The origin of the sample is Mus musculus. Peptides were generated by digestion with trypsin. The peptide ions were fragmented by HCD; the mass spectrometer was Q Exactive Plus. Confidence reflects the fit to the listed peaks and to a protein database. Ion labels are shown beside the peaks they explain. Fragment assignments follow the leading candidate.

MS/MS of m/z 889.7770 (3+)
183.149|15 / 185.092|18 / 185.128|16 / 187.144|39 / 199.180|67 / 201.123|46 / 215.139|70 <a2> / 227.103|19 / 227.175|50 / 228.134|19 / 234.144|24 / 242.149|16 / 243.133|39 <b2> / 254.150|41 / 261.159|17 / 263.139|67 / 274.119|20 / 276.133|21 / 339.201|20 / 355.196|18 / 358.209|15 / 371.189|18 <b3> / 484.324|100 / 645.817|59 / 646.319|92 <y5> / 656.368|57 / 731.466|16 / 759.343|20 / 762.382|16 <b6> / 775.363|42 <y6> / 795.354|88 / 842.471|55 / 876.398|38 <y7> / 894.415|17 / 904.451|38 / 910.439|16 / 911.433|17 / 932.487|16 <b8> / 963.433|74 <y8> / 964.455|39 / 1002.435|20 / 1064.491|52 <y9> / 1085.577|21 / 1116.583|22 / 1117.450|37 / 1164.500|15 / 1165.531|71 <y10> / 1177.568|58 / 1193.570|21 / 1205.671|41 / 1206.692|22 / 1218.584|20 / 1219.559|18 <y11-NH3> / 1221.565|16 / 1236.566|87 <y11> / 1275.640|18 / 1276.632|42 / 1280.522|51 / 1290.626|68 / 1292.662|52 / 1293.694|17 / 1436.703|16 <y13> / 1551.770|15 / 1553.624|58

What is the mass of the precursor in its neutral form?
2666.309 Da, i.e. (m/z − 1.00728) × 3.

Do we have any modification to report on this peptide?
None to report.

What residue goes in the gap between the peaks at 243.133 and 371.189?
gap=128.056; residue=glutamine (Q); residue mass=128.059

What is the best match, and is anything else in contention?
LEQMFLVALADTVATTSTELDENR (confidence 0.99)